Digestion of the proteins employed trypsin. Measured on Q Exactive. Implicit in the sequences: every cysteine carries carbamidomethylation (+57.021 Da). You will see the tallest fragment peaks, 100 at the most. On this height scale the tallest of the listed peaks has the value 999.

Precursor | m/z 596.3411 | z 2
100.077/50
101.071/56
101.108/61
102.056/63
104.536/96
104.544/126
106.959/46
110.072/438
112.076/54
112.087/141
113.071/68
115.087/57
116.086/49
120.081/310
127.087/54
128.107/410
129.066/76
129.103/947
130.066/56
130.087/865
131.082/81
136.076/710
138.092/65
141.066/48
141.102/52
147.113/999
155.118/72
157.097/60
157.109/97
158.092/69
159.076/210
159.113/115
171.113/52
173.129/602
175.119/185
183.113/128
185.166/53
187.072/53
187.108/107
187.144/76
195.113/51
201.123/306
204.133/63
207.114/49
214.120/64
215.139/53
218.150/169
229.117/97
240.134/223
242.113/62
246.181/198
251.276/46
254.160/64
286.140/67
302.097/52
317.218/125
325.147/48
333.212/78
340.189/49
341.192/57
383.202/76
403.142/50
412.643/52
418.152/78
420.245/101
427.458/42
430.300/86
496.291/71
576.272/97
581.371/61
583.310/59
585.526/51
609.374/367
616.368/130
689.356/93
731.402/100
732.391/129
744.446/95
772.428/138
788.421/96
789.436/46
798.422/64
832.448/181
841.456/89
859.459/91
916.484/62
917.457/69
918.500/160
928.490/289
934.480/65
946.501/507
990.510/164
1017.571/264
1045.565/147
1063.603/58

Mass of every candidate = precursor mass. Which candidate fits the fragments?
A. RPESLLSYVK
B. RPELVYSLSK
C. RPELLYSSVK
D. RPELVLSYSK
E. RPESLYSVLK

Answer: C (RPELLYSSVK).

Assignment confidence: 99%
Identified fragments:
  147.113 y1
  129.103 y1-H2O
  130.087 y1-NH3
  136.076 immonium Y
  946.501 b8
  609.374 b5
  928.490 b8-H2O
  1017.571 y9-H2O
  246.181 y2
  918.500 a8
  1045.565 b9
  112.087 immonium R-NH3
  772.428 b6
  420.245 y4
  859.459 b7
  841.456 b7-H2O
  333.212 y3
  383.202 b3
  496.291 b4
  254.160 b2
  102.056 immonium E
  101.108 immonium K
  583.310 y5
  340.189 y6-NH3 2+